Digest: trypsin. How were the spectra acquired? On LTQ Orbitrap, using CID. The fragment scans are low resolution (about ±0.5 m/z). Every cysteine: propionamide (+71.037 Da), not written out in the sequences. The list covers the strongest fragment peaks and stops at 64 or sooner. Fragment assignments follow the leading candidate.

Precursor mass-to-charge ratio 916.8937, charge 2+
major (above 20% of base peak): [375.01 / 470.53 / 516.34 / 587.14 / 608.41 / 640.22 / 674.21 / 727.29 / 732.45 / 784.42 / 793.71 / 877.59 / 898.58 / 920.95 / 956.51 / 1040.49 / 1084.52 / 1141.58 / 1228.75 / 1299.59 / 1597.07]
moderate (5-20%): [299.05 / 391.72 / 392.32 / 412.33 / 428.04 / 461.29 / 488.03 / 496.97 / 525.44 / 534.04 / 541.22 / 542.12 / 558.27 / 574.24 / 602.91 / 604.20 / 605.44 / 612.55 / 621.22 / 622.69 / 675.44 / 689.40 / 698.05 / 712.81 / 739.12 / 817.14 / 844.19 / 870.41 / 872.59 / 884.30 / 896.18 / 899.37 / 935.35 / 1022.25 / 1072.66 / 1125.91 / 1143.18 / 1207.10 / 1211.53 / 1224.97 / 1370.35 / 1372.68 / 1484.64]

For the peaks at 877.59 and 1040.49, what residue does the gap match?
Observed difference: 162.90. Matching residue: tyrosine (Y). Residue mass: 163.06.

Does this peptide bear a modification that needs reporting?
Yes, namely oxidation on M3.

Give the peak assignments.
ion	m/z
y5	461.29
b5-H2O	516.34
b5 or y10-H2O(2+)	534.04
b6-H2O	587.14
b6	605.44
y6	608.41
b7-H2O	674.21
y8	793.71
y16(2+)	817.14
b9	877.59
y9	956.51
b10	1040.49
y10	1084.52
y11	1141.58
y12-NH3	1211.53
y12	1228.75
y13	1299.59
b13	1372.68

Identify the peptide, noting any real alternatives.
* EAM[+15.9949]DAASGQYGQFDGAAK: confident

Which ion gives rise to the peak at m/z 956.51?
m/z 956.51 is labelled y9, which refers to the last 9 residues (YGQFDGAAK), charge 1+.

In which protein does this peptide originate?
NIF system FeS cluster assembly NifU N-terminal domain-containing protein (CPZ25_016670, A0A4P9CB76), residues 206 to 223.

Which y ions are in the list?
y5, y6, y8, y9, y10, y11, y12, y13 and y16.

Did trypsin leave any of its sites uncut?
No.